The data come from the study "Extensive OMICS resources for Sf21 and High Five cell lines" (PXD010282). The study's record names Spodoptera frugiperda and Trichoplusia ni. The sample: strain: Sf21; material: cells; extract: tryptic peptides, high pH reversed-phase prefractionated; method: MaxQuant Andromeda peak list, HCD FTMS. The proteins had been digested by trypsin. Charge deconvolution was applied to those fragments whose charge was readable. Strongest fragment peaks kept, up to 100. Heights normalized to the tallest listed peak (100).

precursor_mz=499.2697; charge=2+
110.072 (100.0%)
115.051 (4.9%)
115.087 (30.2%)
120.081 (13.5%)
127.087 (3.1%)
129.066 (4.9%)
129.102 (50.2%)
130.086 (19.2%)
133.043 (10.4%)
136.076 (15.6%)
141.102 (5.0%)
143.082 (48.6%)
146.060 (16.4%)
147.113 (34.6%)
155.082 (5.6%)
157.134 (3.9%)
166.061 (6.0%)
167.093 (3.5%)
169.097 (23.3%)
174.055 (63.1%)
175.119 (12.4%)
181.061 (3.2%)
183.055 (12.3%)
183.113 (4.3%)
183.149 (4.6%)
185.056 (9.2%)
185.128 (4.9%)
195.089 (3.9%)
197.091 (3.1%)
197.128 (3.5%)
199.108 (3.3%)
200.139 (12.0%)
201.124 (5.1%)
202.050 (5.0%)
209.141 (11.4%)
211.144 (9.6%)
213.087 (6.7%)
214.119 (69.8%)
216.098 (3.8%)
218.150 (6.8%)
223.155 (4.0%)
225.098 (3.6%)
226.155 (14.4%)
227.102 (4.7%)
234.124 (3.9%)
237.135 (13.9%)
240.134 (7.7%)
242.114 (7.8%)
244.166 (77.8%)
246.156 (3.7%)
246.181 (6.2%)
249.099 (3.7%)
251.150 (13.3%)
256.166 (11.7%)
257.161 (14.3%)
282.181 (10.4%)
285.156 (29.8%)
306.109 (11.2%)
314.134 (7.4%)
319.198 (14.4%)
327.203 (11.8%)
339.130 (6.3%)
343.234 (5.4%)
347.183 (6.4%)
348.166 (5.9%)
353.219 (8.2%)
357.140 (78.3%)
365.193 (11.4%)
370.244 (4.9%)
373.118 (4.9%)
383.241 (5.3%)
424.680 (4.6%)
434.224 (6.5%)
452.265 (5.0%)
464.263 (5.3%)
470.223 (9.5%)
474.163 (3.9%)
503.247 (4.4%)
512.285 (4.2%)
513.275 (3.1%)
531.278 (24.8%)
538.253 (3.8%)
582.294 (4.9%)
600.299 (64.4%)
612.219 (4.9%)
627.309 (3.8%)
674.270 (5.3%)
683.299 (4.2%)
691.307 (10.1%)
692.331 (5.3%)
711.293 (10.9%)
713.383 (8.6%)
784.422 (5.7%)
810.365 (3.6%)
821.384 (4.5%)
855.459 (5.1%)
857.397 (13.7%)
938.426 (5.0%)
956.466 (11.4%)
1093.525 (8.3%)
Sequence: AAAALPGSDPK, 99%
PTMs: none
Formula: C43H72N12O15
Cleavages seen: 7 of 10
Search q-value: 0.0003
Neutral mass: 996.525 Da
Stretches of unproven order: G7-D9
Interpreted peaks: {"a2": 115.087, "y1-18": 129.102, "y1-17": 130.086, "b2": 143.082, "y1": 147.113, "b3": 214.119, "y2-18": 226.155, "internal-PGS": 242.114, "y2": 244.166, "internal-AAL": 256.166, "a4": 257.161, "internal-ALP": 282.181, "b4": 285.156, "internal-AAAL": 327.203, "internal-AALP": 353.219, "internal-PGSD": 357.140, "y5": 503.247, "y6-18": 582.294, "y6": 600.299, "y7": 713.383, "y8": 784.422, "y9": 855.459}